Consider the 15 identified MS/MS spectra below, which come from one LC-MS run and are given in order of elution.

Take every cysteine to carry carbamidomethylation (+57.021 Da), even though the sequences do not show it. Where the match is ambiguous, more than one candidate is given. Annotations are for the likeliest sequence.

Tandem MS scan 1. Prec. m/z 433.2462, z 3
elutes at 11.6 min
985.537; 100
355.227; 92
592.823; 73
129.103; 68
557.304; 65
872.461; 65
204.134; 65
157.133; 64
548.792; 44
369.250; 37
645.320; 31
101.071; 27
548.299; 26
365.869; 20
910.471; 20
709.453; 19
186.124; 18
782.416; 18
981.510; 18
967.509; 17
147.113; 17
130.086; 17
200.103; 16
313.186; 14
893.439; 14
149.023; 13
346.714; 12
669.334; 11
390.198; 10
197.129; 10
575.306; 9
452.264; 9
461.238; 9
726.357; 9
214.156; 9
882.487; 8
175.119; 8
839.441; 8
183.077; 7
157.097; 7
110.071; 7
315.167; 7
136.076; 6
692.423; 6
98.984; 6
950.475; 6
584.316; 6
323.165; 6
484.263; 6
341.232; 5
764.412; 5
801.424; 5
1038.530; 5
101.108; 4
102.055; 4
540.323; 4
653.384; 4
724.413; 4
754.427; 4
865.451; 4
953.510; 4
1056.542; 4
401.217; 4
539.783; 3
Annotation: [(101.07, "immonium Q"), (101.11, "immonium K"), (102.06, "immonium E"), (129.10, "y1-H2O"), (130.09, "y1-NH3"), (147.11, "y1"), (157.13, "a2"), (186.12, "y2-H2O"), (200.10, "internal AQ"), (204.13, "y2"), (313.19, "b3"), (315.17, "y3-H2O"), (323.17, "y7^2+"), (341.23, "internal LAR"), (390.20, "y4"), (401.22, "y8^2+"), (461.24, "y5"), (484.26, "y10-H2O^2+"), (548.30, "y11-H2O^2+"), (548.79, "y11-NH3^2+"), (557.30, "y11^2+"), (584.32, "y12-NH3^2+"), (592.82, "y12^2+"), (645.32, "y7"), (801.42, "y8"), (872.46, "y9"), (985.54, "y10")]
Best candidate: LAQLARPSAGEGK
Estimated probability: 0.99
Molecular formula: C55H96N18O18
Error: +1.4 ppm
Matched intensity: 63%
Order not fixed by the main ion series: P7-S8, G10-E11

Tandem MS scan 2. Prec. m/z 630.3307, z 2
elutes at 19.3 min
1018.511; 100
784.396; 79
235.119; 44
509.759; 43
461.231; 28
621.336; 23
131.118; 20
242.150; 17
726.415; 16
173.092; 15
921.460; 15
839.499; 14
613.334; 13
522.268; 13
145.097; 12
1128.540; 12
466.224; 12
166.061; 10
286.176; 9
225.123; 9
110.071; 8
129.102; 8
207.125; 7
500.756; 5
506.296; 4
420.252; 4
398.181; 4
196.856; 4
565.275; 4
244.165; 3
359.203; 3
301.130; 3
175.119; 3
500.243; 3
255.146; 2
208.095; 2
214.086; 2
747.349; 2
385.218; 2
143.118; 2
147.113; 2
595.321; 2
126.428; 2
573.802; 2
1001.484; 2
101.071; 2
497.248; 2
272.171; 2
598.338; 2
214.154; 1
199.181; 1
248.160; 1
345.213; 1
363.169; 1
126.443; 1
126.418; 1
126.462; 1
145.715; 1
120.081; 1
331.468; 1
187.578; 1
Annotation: [(101.07, "immonium Q"), (110.07, "immonium H"), (175.12, "y1"), (207.13, "internal PH-CO"), (214.15, "a2"), (225.12, "b2-NH3"), (235.12, "internal PH"), (242.15, "b2"), (255.15, "y2-NH3"), (272.17, "y2"), (301.13, "internal HY"), (359.20, "y3"), (398.18, "internal PHY"), (461.23, "y7^2+"), (497.25, "internal PHYV"), (500.76, "y8-H2O^2+"), (509.76, "y8^2+"), (522.27, "y4"), (565.28, "y9-NH3^2+"), (621.34, "y5"), (747.35, "internal PHYVYS"), (784.40, "y6"), (921.46, "y7"), (1001.48, "y8-NH3"), (1018.51, "y8")]
Best candidate: IQPHYVYSPR
Estimated probability: 0.99
Molecular formula: C59H86N16O15
Error: +0.8 ppm
Matched intensity: 69%
Order not fixed by the main ion series: I1-Q2

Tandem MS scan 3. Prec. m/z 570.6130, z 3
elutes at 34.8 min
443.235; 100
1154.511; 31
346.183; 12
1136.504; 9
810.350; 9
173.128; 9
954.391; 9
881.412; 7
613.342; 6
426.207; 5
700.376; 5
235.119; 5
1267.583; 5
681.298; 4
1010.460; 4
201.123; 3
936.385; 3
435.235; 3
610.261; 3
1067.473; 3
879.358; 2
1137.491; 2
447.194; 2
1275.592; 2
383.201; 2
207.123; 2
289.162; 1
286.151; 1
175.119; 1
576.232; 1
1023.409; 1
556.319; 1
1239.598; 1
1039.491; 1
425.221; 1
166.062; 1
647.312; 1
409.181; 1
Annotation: [(173.13, "a2"), (175.12, "y1"), (201.12, "b2"), (207.12, "internal PH-CO"), (235.12, "internal PH"), (289.16, "y3"), (346.18, "y4"), (426.21, "y5-NH3"), (435.24, "b4"), (443.24, "y5"), (556.32, "y6"), (576.23, "internal PDYAE"), (610.26, "internal PHPDY"), (613.34, "y7"), (647.31, "b6"), (681.30, "internal PHPDYA"), (700.38, "y8"), (881.41, "b8"), (1010.46, "b9"), (1136.50, "b11-H2O"), (1154.51, "b11"), (1239.60, "a12"), (1267.58, "b12"), (1275.59, "y13")]
Best candidate: SIPHPDYAESGIPGGGR
Estimated probability: 0.99
Molecular formula: C74H112N22O25
Error: +0.2 ppm
Matched intensity: 85%
Order not fixed by the main ion series: S1-I2, P3-H4, P5-D6, Y7-A8

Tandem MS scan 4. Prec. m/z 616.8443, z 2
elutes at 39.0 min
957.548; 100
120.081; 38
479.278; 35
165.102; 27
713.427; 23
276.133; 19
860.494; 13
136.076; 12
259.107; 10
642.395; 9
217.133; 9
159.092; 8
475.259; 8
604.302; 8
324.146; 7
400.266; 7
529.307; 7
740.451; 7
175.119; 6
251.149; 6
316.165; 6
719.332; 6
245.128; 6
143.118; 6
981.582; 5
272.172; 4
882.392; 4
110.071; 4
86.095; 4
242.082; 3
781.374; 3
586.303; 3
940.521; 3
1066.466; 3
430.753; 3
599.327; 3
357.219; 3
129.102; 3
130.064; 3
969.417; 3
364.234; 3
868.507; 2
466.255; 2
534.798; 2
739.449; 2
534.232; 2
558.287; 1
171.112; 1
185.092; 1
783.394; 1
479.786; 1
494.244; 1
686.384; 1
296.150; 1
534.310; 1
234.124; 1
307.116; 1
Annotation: [(86.10, "immonium L/I"), (120.08, "immonium F"), (175.12, "y1"), (217.13, "internal PF-CO"), (245.13, "internal PF"), (259.11, "b2-NH3"), (272.17, "y2"), (276.13, "b2"), (316.17, "internal PFA"), (357.22, "y6^2+"), (400.27, "y3"), (430.75, "y7^2+"), (479.28, "y8^2+"), (529.31, "y4"), (534.80, "y9-NH3^2+"), (558.29, "internal PFALE"), (642.40, "y5"), (686.38, "internal PFALEK"), (713.43, "y6"), (860.49, "y7"), (940.52, "y8-NH3"), (957.55, "y8")]
Best candidate: FQPFALEKPR
Estimated probability: 0.99
Molecular formula: C59H89N15O14
Error: +2.2 ppm
Matched intensity: 67%
Order not fixed by the main ion series: F1-Q2
Probably co-isolated: GIWHWTPSYDEGKDR/3 at m/z 616.29, with b2 171.11, y4 475.26, y5 604.30, y6 719.33, b6 781.37, y7 882.39

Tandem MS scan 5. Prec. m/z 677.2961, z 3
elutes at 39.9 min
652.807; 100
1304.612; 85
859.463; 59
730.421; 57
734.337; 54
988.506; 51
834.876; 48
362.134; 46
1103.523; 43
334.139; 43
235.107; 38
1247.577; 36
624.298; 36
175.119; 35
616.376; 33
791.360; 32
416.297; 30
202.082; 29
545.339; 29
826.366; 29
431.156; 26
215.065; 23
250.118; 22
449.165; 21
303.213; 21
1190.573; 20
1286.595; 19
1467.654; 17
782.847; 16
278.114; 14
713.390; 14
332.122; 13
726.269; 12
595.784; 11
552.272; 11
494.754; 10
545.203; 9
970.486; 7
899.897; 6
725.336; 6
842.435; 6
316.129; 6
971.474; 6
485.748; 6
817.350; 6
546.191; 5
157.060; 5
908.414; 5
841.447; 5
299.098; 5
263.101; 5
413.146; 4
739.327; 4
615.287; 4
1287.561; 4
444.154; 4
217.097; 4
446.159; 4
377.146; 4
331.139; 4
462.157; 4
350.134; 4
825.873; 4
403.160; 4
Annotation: [(175.12, "y1"), (202.08, "internal SN"), (215.07, "b2"), (217.10, "internal FS-H2O"), (235.11, "internal FS"), (250.12, "internal NY-CO"), (263.10, "internal DF"), (278.11, "internal NY"), (303.21, "y2"), (332.12, "internal DFS-H2O"), (334.14, "a3"), (350.13, "internal DFS"), (362.13, "b3"), (416.30, "y3"), (431.16, "b4-H2O"), (449.17, "b4"), (485.75, "y8-H2O^2+"), (494.75, "y8^2+"), (545.20, "b5-H2O"), (545.34, "y4"), (552.27, "y9^2+"), (595.78, "y10^2+"), (615.29, "y11-H2O^2+"), (616.38, "y5"), (624.30, "y11^2+"), (652.81, "y12^2+"), (713.39, "y6-NH3"), (725.34, "y13-H2O^2+"), (726.27, "b6"), (730.42, "y6"), (734.34, "y13^2+"), (782.85, "y14-NH3^2+"), (791.36, "y14^2+"), (825.87, "y15-H2O^2+"), (826.37, "y15-NH3^2+"), (834.88, "y15^2+"), (841.45, "y7-H2O"), (842.44, "y7-NH3"), (859.46, "y7"), (899.90, "y16-NH3^2+"), (908.41, "y16^2+"), (970.49, "y8-H2O"), (971.47, "y8-NH3"), (988.51, "y8"), (1103.52, "y9"), (1190.57, "y10"), (1247.58, "y11"), (1286.60, "y12-H2O"), (1287.56, "y12-NH3"), (1304.61, "y12"), (1467.65, "y13")]
Best candidate: [+42.0106]-GDFSNYGGSDEENAEIKR
Estimated probability: 0.99
Molecular formula: C84H124N24O35
Error: +0.2 ppm
Matched intensity: 96%
Order not fixed by the main ion series: G1-D2

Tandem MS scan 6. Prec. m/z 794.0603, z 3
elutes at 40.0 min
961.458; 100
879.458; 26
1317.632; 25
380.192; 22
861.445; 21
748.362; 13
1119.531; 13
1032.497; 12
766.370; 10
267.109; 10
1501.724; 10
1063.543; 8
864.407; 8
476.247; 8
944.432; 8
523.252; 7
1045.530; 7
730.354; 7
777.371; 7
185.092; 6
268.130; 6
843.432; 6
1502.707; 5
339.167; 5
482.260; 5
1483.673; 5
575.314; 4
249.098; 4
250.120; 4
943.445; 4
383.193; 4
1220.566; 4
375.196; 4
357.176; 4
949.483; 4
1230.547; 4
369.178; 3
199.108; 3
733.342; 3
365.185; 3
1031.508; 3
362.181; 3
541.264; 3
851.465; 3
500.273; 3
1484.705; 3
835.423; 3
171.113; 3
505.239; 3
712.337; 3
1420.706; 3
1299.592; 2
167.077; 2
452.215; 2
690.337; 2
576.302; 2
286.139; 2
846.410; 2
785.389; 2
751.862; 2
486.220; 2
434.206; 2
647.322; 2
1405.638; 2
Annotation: [(171.11, "internal PT-CO"), (185.09, "internal PS"), (199.11, "internal PT"), (249.10, "b2-H2O"), (267.11, "b2"), (268.13, "internal PST-H2O"), (286.14, "internal PST"), (357.18, "internal PTSA"), (362.18, "b3-H2O"), (375.20, "y3"), (380.19, "b3"), (383.19, "internal PSPT"), (476.25, "y4"), (486.22, "internal PSSDV"), (500.27, "internal PSTTI"), (541.26, "internal PSPTSA"), (575.31, "y5"), (647.32, "b6-H2O"), (690.34, "y6"), (748.36, "b7-H2O"), (766.37, "b7"), (777.37, "y7"), (851.47, "a8"), (861.45, "b8-H2O"), (864.41, "y8"), (879.46, "b8"), (943.45, "y9-H2O"), (944.43, "y9-NH3"), (961.46, "y9"), (1032.50, "y10"), (1045.53, "b10-H2O"), (1063.54, "b10"), (1119.53, "y11"), (1220.57, "y12"), (1317.63, "y13"), (1484.71, "y15-NH3"), (1501.72, "y15")]
Best candidate: EHLPSTTIPSPTSAPSSDVTNNK
Estimated probability: 0.99
Molecular formula: C100H162N28O39
Error: +1.5 ppm
Matched intensity: 80%
Order not fixed by the main ion series: E1-H2, P4-T7, P9-S10, N21-K23

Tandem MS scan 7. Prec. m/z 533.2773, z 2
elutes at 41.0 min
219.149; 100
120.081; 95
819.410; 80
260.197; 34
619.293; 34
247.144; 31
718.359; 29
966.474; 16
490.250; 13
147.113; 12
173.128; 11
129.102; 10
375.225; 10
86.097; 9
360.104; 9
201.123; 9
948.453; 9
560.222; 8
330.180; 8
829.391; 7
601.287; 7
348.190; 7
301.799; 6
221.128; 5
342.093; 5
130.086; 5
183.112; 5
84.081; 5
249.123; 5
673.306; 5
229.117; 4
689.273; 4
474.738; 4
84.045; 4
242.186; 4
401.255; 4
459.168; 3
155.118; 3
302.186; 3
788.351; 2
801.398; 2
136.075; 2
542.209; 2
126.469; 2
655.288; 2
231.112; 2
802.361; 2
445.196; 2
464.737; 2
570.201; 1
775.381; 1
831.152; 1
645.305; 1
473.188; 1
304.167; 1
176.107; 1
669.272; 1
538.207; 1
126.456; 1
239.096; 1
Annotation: [(84.05, "immonium E-H2O"), (84.08, "immonium K-NH3"), (86.10, "immonium L/I"), (120.08, "immonium F"), (129.10, "y1-H2O"), (130.09, "y1-NH3"), (147.11, "y1"), (173.13, "internal TV-CO"), (183.11, "internal TV-H2O"), (201.12, "internal TV"), (219.15, "a2"), (221.13, "internal FT-CO"), (229.12, "internal VE"), (231.11, "internal FT-H2O"), (242.19, "y2-H2O"), (247.14, "b2"), (249.12, "internal FT"), (260.20, "y2"), (330.18, "b3-H2O"), (342.09, "internal EDD-H2O"), (348.19, "b3"), (360.10, "internal EDD"), (375.23, "y3"), (445.20, "internal TVED"), (473.19, "internal EDDL"), (474.74, "y8-H2O^2+"), (490.25, "y4"), (601.29, "y5-H2O"), (619.29, "y5"), (718.36, "y6"), (788.35, "b7-H2O"), (801.40, "y7-H2O"), (819.41, "y7"), (966.47, "y8")]
Best candidate: VFTVEDDLK
Estimated probability: 0.99
Molecular formula: C48H76N10O17
Error: +1.0 ppm
Matched intensity: 89%
Order not fixed by the main ion series: none

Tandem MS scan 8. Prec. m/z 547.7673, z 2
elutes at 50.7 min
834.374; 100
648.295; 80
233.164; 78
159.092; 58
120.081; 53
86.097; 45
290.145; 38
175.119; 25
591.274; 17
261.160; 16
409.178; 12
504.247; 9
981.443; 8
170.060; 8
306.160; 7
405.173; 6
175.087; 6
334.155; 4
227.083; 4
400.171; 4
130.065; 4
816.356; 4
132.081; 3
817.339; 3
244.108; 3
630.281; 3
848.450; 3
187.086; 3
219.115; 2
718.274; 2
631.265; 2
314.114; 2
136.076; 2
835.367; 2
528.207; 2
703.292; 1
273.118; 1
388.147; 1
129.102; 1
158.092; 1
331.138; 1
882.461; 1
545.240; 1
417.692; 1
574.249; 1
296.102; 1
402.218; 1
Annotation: [(86.10, "immonium L/I"), (120.08, "immonium F"), (158.09, "y1-NH3"), (159.09, "immonium W"), (175.12, "y1"), (233.16, "a2"), (244.11, "internal WG"), (261.16, "b2"), (273.12, "y2-NH3"), (290.15, "y2"), (306.16, "internal FW-CO"), (331.14, "internal WGS"), (334.16, "internal FW"), (388.15, "y3-NH3"), (405.17, "y3"), (409.18, "y7-NH3^2+"), (417.69, "y7^2+"), (504.25, "y4"), (574.25, "y5-NH3"), (591.27, "y5"), (630.28, "y6-H2O"), (631.27, "y6-NH3"), (648.30, "y6"), (816.36, "y7-H2O"), (834.37, "y7"), (981.44, "y8")]
Best candidate: LFWGSVDDR
Estimated probability: 0.99
Molecular formula: C50H71N13O15
Error: +0.7 ppm
Matched intensity: 91%
Order not fixed by the main ion series: none

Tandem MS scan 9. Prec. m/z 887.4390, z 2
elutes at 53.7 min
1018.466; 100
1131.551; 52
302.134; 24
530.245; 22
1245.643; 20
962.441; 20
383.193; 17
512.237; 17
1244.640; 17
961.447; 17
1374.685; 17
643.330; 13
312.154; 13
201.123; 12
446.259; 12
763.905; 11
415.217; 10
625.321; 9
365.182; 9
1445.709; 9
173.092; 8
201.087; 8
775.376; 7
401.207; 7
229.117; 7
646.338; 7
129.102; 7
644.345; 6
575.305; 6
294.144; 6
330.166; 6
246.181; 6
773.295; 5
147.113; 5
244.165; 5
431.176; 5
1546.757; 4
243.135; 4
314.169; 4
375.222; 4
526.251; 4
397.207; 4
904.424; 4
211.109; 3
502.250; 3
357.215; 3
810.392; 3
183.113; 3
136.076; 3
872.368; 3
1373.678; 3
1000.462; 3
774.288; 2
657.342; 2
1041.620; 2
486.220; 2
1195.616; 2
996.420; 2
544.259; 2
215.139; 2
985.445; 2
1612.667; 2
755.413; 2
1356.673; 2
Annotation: [(129.10, "y1-H2O"), (147.11, "y1"), (173.09, "internal TA"), (201.09, "internal AE"), (201.12, "a2"), (211.11, "b2-H2O"), (215.14, "internal EI-CO"), (229.12, "b2"), (243.14, "internal EI"), (246.18, "y2"), (302.13, "internal TAE"), (312.15, "b3-H2O"), (314.17, "internal AEI"), (330.17, "b3"), (357.22, "y3-H2O"), (375.22, "y3"), (383.19, "b4-H2O"), (401.21, "b4"), (415.22, "internal TAEI"), (446.26, "y4"), (502.25, "a5"), (512.24, "b5-H2O"), (530.25, "b5"), (575.31, "y5"), (625.32, "b6-H2O"), (643.33, "b6"), (646.34, "y6"), (775.38, "y7"), (904.42, "y8"), (961.45, "y9"), (1000.46, "y10-H2O"), (1018.47, "y10"), (1131.55, "y11"), (1244.64, "y12"), (1245.64, "y12 isotope"), (1373.68, "y13")]
Best candidate: EVTAEILGGEEAEAEVK
Estimated probability: 0.99
Molecular formula: C75H124N18O31
Error: -2.6 ppm
Matched intensity: 77%
Order not fixed by the main ion series: E1-V2

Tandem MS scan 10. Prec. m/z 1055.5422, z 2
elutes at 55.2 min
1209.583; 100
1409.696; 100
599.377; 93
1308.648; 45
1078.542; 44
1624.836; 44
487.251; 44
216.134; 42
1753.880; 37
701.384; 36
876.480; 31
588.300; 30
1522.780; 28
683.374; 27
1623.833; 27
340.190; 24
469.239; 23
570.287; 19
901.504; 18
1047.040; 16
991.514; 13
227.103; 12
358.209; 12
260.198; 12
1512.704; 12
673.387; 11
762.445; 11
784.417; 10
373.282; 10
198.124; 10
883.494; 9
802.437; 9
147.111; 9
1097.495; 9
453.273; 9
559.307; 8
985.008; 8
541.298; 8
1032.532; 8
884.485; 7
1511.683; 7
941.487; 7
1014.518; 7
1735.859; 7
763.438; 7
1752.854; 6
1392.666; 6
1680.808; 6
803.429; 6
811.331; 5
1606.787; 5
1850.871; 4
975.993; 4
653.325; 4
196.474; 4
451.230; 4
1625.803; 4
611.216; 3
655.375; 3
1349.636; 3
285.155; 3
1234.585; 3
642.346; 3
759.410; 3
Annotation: [(147.11, "y1"), (198.12, "internal SK-H2O"), (216.13, "internal SK"), (227.10, "internal PE"), (260.20, "y2"), (340.19, "internal PEL"), (358.21, "b4"), (373.28, "y3"), (453.27, "internal PELL"), (469.24, "b5-H2O"), (487.25, "b5"), (570.29, "b6-H2O"), (588.30, "b6"), (599.38, "y5"), (673.39, "a7"), (683.37, "b7-H2O"), (701.38, "b7"), (762.45, "y6"), (784.42, "b8-H2O"), (802.44, "b8"), (803.43, "y14-H2O^2+"), (876.48, "y7"), (883.49, "b9-H2O"), (884.49, "b9-NH3"), (901.50, "b9"), (975.99, "y17-NH3^2+"), (991.51, "y8"), (1014.52, "b10-H2O"), (1032.53, "b10"), (1047.04, "p-NH3^2+"), (1078.54, "y9"), (1209.58, "y10"), (1234.59, "b12"), (1308.65, "y11"), (1392.67, "y12-NH3"), (1409.70, "y12"), (1511.68, "b14"), (1522.78, "y13"), (1606.79, "y14-NH3"), (1623.83, "y14"), (1624.84, "y14 isotope"), (1735.86, "y15-NH3"), (1752.85, "y15"), (1850.87, "b17")]
Best candidate: AASKETITVMSDNYPELLK
Estimated probability: 0.99
Molecular formula: C92H152N22O32S
Error: +1.6 ppm
Matched intensity: 88%
Order not fixed by the main ion series: A1-K4, P15-E16

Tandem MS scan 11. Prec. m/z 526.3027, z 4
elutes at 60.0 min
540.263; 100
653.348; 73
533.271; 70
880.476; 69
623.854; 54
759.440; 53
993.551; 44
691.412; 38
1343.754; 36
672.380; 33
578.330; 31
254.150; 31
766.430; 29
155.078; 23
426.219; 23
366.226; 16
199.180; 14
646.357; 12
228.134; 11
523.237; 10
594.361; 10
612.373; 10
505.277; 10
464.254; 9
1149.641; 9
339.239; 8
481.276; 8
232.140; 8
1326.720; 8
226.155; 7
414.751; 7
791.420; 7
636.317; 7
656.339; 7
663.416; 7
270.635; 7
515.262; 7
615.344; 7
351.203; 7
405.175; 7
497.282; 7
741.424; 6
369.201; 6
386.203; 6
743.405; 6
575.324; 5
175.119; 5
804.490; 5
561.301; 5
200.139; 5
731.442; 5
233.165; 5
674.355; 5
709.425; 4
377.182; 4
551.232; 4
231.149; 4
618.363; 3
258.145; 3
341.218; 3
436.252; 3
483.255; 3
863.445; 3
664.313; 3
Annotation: [(175.12, "y1"), (199.18, "a2"), (200.14, "internal IN-CO"), (228.13, "internal IN"), (232.14, "y2"), (254.15, "internal PGV"), (258.15, "internal KE"), (270.64, "y5^2+"), (341.22, "internal INI"), (351.20, "internal PPGV"), (369.20, "y3"), (386.20, "internal KEAG"), (405.18, "internal EAGF"), (426.22, "y4"), (481.28, "internal PGVIN"), (497.28, "y9^2+"), (523.24, "y5-NH3"), (540.26, "y5"), (575.32, "y11^2+"), (578.33, "internal PPGVIN"), (594.36, "b6-H2O"), (612.37, "b6"), (615.34, "y12-NH3^2+"), (623.85, "y12^2+"), (636.32, "y6-NH3"), (653.35, "y6"), (672.38, "y13^2+"), (731.44, "a7"), (741.42, "b7-H2O"), (759.44, "b7"), (766.43, "y7"), (863.45, "y8-NH3"), (880.48, "y8"), (993.55, "y9"), (1149.64, "y11"), (1326.72, "y13-NH3"), (1343.75, "y13")]
Best candidate: LIKEAGFPPGVINIINGHGR
Estimated probability: 0.99
Molecular formula: C96H156N28O25
Error: +1.0 ppm
Matched intensity: 73%
Order not fixed by the main ion series: L1-G6, G10-V11

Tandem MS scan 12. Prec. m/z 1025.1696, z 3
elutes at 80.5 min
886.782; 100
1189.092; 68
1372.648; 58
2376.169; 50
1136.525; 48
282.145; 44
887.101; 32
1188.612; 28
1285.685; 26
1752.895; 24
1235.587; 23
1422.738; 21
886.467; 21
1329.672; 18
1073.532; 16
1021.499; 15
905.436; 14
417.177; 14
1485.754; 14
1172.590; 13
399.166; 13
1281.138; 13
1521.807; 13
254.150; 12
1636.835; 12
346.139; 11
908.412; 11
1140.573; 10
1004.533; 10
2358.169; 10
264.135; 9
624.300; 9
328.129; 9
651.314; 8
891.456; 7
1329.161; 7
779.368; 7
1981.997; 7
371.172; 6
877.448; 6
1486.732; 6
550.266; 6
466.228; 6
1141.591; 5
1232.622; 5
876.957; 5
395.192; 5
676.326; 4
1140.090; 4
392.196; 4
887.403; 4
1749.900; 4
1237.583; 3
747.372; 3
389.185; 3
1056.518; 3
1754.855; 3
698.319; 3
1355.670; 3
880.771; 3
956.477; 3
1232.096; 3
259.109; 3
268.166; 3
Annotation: [(259.11, "b2"), (264.14, "internal PPS-H2O"), (268.17, "internal PAV"), (282.15, "internal PPS"), (328.13, "b3-H2O"), (346.14, "b3"), (389.19, "a4"), (392.20, "y4"), (395.19, "internal PPAE"), (399.17, "b4-H2O"), (417.18, "b4"), (466.23, "internal PPAEA"), (550.27, "y6"), (651.31, "y7"), (698.32, "b7"), (779.37, "y8"), (876.96, "y17^2+"), (908.41, "y9"), (1021.50, "y10"), (1136.53, "y11"), (1140.09, "y23^2+"), (1188.61, "y24^2+"), (1232.10, "y25^2+"), (1235.59, "y12"), (1329.16, "y27^2+"), (1329.67, "y27^2+ isotope"), (1355.67, "y28-H2O^2+"), (1372.65, "y13"), (1485.75, "y14"), (1752.90, "y17"), (1982.00, "y20"), (2358.17, "y24-H2O"), (2376.17, "y24")]
Best candidate: [-17.0265]-QFSAPPSPPAEASAPAVIHVDIEQTGTGGMK
Estimated probability: 0.99
Molecular formula: C135H209N35O45S
Error: +0.2 ppm
Matched intensity: 51%
Order not fixed by the main ion series: Q1-F2, P9-E11, A12-A14, P15-V17, G26-T27, G28-K31

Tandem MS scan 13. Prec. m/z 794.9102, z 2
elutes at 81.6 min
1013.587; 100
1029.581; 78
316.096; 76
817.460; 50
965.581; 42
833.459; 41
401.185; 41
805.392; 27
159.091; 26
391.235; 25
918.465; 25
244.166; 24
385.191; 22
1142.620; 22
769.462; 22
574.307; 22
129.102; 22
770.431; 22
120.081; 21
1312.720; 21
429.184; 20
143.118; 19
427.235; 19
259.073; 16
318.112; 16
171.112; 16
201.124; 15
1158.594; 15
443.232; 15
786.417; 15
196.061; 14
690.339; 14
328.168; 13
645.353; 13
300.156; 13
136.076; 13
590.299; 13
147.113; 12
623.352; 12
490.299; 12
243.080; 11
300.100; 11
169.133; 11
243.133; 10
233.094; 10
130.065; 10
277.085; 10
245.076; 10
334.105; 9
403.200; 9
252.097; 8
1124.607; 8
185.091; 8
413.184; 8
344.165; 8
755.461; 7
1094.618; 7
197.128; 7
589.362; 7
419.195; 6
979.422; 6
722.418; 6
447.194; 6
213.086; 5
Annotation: [(120.08, "immonium F"), (129.10, "y1-H2O"), (147.11, "y1"), (213.09, "b2-CH4SO"), (244.17, "y2"), (259.07, "b2-H2O"), (277.09, "b2"), (300.16, "internal GLE"), (316.10, "b3-H2O"), (328.17, "internal VPM"), (334.11, "b3"), (391.24, "y3"), (419.20, "a4"), (427.24, "internal VPMV"), (429.18, "b4-H2O"), (447.19, "b4"), (490.30, "y4"), (574.31, "internal PMVVF"), (589.36, "y5"), (817.46, "y7"), (1013.59, "y9"), (1124.61, "y10-H2O"), (1142.62, "y10"), (1312.72, "y12")]
Best candidate: EM[+15.9949]GLEPVPMVVFPK
Estimated probability: 0.99
Molecular formula: C73H117N15O20S2
Error: +1.1 ppm
Matched intensity: 44%
Order not fixed by the main ion series: E1-M2, P6-V7, P8-M9

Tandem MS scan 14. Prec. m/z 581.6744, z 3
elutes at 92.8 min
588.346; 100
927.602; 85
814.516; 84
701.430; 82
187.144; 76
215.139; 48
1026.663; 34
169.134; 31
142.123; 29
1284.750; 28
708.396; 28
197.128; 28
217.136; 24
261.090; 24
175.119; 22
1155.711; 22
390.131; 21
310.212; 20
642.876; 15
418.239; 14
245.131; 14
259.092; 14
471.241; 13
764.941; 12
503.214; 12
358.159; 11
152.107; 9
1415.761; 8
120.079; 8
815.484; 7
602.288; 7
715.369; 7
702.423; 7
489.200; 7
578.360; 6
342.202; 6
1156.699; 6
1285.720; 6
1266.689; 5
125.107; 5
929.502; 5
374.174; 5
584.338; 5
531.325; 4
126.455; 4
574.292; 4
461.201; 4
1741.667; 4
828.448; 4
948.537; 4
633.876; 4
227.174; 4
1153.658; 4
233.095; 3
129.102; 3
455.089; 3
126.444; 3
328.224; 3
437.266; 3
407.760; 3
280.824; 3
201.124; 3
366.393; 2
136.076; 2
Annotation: [(175.12, "y1"), (187.14, "a2"), (197.13, "b2-H2O"), (215.14, "b2"), (217.14, "internal LM-CO"), (227.17, "internal LL"), (233.10, "internal ME-CO"), (245.13, "internal LM"), (259.09, "internal EE"), (261.09, "internal ME"), (310.21, "b3-H2O"), (328.22, "b3"), (342.20, "internal EVL"), (358.16, "internal EEV"), (374.17, "internal LME"), (390.13, "internal MEE"), (407.76, "y7^2+"), (418.24, "y3"), (471.24, "internal EEVL"), (489.20, "internal MEEV"), (503.21, "internal LMEE"), (531.33, "y4"), (578.36, "y10^2+"), (588.35, "y5"), (633.88, "y11-H2O^2+"), (642.88, "y11^2+"), (701.43, "y6"), (708.40, "y12^2+"), (764.94, "y13^2+"), (814.52, "y7"), (927.60, "y8"), (929.50, "b8"), (1026.66, "y9"), (1155.71, "y10"), (1284.75, "y11")]
Best candidate: LTLMEEVLLLGIKDR
Estimated probability: 0.99
Molecular formula: C78H139N19O23S
Error: +0.1 ppm
Matched intensity: 82%
Order not fixed by the main ion series: L1-T2, K13-D14

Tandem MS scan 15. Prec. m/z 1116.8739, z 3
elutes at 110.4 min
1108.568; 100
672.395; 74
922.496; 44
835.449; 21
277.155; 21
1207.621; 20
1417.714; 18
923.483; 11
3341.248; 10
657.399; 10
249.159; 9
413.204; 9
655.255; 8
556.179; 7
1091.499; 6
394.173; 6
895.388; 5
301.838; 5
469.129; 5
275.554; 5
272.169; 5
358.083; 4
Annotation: [(249.16, "a2"), (277.16, "b2"), (413.20, "internal PSEV"), (657.40, "b6"), (672.40, "y6"), (835.45, "y7"), (922.50, "y8"), (1091.50, "y19-NH3^2+"), (1108.57, "y9"), (1207.62, "y10"), (1417.71, "b14")]
Best candidate: YLIGPIYSEGGPAVEDADM[+15.9949]FVWSYPSEVLK
Estimated probability: 0.90
Molecular formula: C156H226N32O48S
Error: +1.5 ppm
Matched intensity: 82%
Order not fixed by the main ion series: Y1-L2, I3-I6, Y7-V14, E15-F20, P25-K30

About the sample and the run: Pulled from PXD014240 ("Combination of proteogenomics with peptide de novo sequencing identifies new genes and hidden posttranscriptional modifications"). The sample was prepared from Sordaria macrospora. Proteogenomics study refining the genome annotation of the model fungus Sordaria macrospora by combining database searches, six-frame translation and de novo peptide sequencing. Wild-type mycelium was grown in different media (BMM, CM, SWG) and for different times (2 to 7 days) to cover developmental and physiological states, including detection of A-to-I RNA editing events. Sample details: strain: R19027 (wild type); genotype: wild type; genome: PRJNA391581; material: mycelium; time: 7 days; medium: BMM liquid medium; method: trypsin digestion, pH 8. The protease used was trypsin.